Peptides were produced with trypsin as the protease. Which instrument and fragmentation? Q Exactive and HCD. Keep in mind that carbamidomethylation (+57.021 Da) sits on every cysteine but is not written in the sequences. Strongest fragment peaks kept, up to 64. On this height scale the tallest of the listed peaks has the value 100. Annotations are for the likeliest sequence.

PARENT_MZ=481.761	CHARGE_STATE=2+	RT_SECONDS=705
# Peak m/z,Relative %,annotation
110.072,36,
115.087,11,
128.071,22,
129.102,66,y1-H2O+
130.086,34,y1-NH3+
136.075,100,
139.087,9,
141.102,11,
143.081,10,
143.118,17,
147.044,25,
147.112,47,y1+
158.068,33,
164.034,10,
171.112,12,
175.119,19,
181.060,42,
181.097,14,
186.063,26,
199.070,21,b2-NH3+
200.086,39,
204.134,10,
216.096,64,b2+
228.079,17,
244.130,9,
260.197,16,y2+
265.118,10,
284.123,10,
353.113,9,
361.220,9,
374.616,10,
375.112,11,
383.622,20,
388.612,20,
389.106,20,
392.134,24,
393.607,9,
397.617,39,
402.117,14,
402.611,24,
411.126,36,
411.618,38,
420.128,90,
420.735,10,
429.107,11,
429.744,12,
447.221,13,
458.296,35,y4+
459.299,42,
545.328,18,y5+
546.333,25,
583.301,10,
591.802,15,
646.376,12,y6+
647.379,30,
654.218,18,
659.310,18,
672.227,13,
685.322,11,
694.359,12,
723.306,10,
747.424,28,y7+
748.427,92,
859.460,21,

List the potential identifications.
SQTTSPTLK
Confidence in the match: secure